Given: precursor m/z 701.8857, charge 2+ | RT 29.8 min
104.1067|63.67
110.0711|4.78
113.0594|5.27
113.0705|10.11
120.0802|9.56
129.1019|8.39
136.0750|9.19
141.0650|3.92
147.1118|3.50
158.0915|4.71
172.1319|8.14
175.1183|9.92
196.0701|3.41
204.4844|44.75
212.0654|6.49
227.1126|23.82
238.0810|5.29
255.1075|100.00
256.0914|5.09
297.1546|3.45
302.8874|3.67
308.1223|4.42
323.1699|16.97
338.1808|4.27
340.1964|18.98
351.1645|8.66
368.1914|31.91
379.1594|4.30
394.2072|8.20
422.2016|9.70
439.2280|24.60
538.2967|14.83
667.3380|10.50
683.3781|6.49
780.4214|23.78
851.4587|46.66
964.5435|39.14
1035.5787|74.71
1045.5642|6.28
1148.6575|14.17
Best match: (+26.02)-NNIALALEVTYR 85%; anything else 15%
Modified residues: an acetaldehyde adduct on the N-terminus; Explained intensity: 69%; Bond coverage: 11 of 11; Protein match: ATP synthase peripheral stalk subunit b, mitochondrial (Atp5pb, Q9CQQ7); Protein positions: 172-183; Observed mass: 1401.757 Da
Identified fragments:
a1	113.0705
imm. Y	136.0750
b1	141.0650
y1-NH3	158.0915
y1	175.1183
a2	227.1126
b2-NH3	238.0810
b2	255.1075
y2	338.1808
a3	340.1964
b3-NH3	351.1645
b3	368.1914
b4-NH3	422.2016
b4	439.2280
y4	538.2967
y5	667.3380
y6	780.4214
y7	851.4587
b9	964.5435
y9	1035.5787
y10	1148.6575

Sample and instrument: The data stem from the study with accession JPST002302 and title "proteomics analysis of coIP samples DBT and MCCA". Organism(s): Mus musculus. Experimental condition: treatment: anti-DBT antibody pull-down. The protein sample was treated with trypsin for digestion. Tandem mass spectra were obtained on Q Exactive by means of HCD fragmentation.